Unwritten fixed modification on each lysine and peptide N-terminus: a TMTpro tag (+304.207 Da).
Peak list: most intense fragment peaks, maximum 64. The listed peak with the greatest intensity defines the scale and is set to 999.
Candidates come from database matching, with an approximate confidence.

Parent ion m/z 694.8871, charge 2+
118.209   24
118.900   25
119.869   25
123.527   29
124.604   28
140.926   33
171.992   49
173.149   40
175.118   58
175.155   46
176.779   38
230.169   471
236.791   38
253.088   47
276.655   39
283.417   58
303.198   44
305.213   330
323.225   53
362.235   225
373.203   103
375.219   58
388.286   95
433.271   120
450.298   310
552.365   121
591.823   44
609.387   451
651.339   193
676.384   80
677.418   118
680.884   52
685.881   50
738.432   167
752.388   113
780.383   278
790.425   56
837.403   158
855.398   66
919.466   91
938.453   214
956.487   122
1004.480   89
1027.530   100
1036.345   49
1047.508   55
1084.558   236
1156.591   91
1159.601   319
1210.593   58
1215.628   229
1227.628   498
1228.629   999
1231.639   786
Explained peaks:
ion	m/z
y2	552.365
y3	609.387
y4	738.432
y6	1027.530
b1	362.235
b2	433.271
b3	651.339
b4	780.383
b5	837.403
b6	938.453
a4	752.388
p-H2O^2+	685.881
whole tag	305.213
Assignment: GAW(diox)EGTK
P(correct): 90%
Error: +0.3 ppm
Intensity explained: 30%
Bonds covered: 6 of 6
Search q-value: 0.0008
Species: Mus musculus
Precursor neutral mass: 1387.760 Da
Order taken from the database: none

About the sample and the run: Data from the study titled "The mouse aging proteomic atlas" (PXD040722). Sample: Mus musculus. The sample: strain: C57BL/6J; genotype: wild type; mixed in run: ages 6, 15, 24 and 30 months. The digesting enzyme was trypsin. Which instrument? Orbitrap Fusion Lumos.